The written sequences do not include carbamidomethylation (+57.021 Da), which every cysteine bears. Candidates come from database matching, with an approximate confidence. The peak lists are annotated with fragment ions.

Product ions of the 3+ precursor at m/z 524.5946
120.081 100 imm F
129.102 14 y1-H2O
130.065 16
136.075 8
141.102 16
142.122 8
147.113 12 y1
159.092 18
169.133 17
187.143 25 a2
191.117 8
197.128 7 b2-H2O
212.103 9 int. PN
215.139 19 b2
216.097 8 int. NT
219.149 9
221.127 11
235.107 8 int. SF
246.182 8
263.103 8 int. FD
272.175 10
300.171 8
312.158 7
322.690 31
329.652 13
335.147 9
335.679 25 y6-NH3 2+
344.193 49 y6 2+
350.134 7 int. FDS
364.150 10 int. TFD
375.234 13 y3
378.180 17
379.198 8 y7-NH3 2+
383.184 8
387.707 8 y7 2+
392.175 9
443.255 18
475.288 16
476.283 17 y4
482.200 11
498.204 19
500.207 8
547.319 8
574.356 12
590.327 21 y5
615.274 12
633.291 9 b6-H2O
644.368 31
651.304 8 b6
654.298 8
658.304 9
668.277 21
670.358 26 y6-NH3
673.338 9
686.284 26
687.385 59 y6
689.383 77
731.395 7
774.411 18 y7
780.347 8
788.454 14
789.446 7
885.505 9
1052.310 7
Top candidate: LTFDSSFSPNTGK(+43.01)K (confidence 90%)
Mass error: -0.5 ppm; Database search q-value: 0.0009; Taxon: Homo sapiens; Order not fixed by the main ion series: L1-T2, F3-S6, G12-K13

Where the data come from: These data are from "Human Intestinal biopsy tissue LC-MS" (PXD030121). Sample origin: Homo sapiens. Recorded for this sample: material: colon biopsy tissue; clinical group: severe ulcerative colitis; treatment: none (no infliximab history). Peptides were produced with trypsin as the protease. Acquired on Orbitrap Exploris 480 with HCD.